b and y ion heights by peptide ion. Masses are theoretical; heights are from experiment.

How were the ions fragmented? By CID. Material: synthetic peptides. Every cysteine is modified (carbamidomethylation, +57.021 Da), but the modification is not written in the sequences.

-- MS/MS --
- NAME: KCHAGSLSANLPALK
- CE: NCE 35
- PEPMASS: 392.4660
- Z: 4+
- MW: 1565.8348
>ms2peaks
145.070; 2 <b2²⁺>
147.113; 25 <y1>
166.121; 4 <y3²⁺>
166.414; 4 <b4³⁺>
185.422; 11 <b5³⁺>
213.600; 7 <b3²⁺>
214.647; 187 <y4²⁺>
249.118; 11 <b4²⁺>
252.127; 4 <b7³⁺>
260.197; 13 <y2>
271.189; 31 <y5²⁺>
281.138; 9 <b8³⁺>
289.133; 6 <b2>
304.817; 11 <b9³⁺>
321.145; 9 <b6²⁺>
328.211; 126 <y6²⁺>
331.234; 95 <y3>
342.831; 93 <b10³⁺>
377.687; 57 <b7²⁺>
407.245; 20 <y8²⁺>
412.877; 25 <b12³⁺>
421.203; 90 <b8²⁺>
426.192; 7 <b3>
428.287; 665 <y4>
436.556; 5 <b13³⁺>
456.721; 158 <b9²⁺>
474.250; 54 <b14³⁺>
480.254; 17 <y14³⁺>
497.229; 29 <b4>
507.303; 8 <y10²⁺>
513.743; 1000 <b10²⁺>
535.814; 7 <y11²⁺>
541.371; 83 <y5>
554.250; 3 <b5>
570.285; 200 <b11²⁺>
571.332; 56 <y12²⁺>
641.282; 2 <b6>
654.330; 18 <b13²⁺>
655.414; 43 <y6>
726.451; 2 <y7>
754.366; 1 <b7>
813.483; 1 <y8>
841.398; 2 <b8>
912.436; 1 <b9>

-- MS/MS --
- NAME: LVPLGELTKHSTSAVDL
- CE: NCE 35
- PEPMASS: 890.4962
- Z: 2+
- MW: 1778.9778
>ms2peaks
310.213; 4 <b3>
346.197; 2 <y3>
417.234; 3 <y4>
423.297; 3 <b4>
476.297; 1 <b9²⁺>
480.318; 3 <b5>
504.266; 7 <y5>
586.320; 2 <y11²⁺>
588.343; 4 <b11²⁺>
605.314; 11 <y6>
609.361; 11 <b6>
638.867; 6 <b12²⁺>
650.841; 1 <y12²⁺>
679.352; 21 <y13²⁺>
682.383; 3 <b13²⁺>
692.346; 9 <y7>
717.901; 54 <b14²⁺>
722.445; 23 <b7>
735.894; 10 <y14²⁺>
767.435; 145 <b15²⁺>
784.420; 1000 <y15²⁺>
823.492; 16 <b8>
824.949; 471 <b16²⁺>
829.405; 58 <y8>
833.954; 61 <y16²⁺>
951.587; 17 <b9>
957.500; 29 <y9>
1058.548; 47 <y10>
1088.646; 3 <b10>
1171.632; 23 <y11>
1175.678; 22 <b11>
1276.726; 21 <b12>
1300.674; 11 <y12>
1357.696; 27 <y13>
1363.758; 10 <b13>
1434.795; 4 <b14>
1470.780; 8 <y14>
1533.864; 3 <b15>
1567.833; 30 <y15>

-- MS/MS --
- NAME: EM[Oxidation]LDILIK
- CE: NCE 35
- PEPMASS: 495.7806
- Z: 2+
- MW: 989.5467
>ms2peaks
147.113; 90 <y1>
260.197; 241 <y2>
277.085; 38 <b2>
357.742; 4 <y6²⁺>
373.281; 1000 <y3>
390.169; 11 <b3>
431.259; 14 <y7²⁺>
486.365; 535 <y4>
505.196; 3 <b4>
601.392; 532 <y5>
618.280; 6 <b5>
714.476; 469 <y6>
731.364; 11 <b6>
844.448; 24 <b7>
861.511; 2 <y7>

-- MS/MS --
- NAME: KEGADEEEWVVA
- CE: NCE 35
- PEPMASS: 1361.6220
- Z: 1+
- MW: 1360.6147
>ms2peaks
386.203; 1 <b4>
474.271; 1 <y4>
501.230; 29 <b5>
603.314; 1 <y5>
630.273; 29 <b6>
732.356; 3 <y6>
759.316; 62 <b7>
861.399; 3 <y7>
888.358; 123 <b8>
976.426; 1 <y8>
1047.463; 4 <y9>
1074.438; 257 <b9>
1104.484; 3 <y10>
1173.506; 884 <b10>
1233.527; 7 <y11>
1272.574; 1000 <b11>

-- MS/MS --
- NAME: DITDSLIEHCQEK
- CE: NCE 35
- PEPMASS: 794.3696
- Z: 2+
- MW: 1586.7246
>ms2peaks
229.118; 14 <b2>
276.155; 24 <y2>
330.166; 48 <b3>
404.214; 37 <y3>
445.193; 46 <b4>
472.219; 53 <y7²⁺>
528.761; 38 <y8²⁺>
532.225; 122 <b5>
564.245; 382 <y4>
572.277; 389 <y9²⁺>
629.790; 138 <y10²⁺>
645.309; 196 <b6>
656.796; 6 <b11²⁺>
680.314; 852 <y11²⁺>
701.304; 695 <y5>
721.317; 25 <b12²⁺>
736.856; 262 <y12²⁺>
758.393; 138 <b7>
830.346; 1000 <y6>
887.436; 75 <b8>
943.430; 846 <y7>
1024.495; 190 <b9>
1056.514; 258 <y8>
1143.546; 289 <y9>
1184.525; 95 <b10>
1258.573; 144 <y10>
1312.584; 94 <b11>
1359.621; 135 <y11>
1441.626; 156 <b12>

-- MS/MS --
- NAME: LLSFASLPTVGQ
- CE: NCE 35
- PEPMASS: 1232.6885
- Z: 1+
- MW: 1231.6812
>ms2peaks
404.214; 3 <y4>
461.276; 7 <b4>
501.267; 1000 <y5>
532.313; 14 <b5>
614.351; 100 <y6>
619.345; 39 <b6>
701.383; 118 <y7>
732.429; 177 <b7>
772.420; 164 <y8>
829.482; 52 <b8>
919.488; 140 <y9>
930.529; 71 <b9>
1006.520; 251 <y10>
1029.598; 419 <b10>
1086.619; 150 <b11>
1119.604; 7 <y11>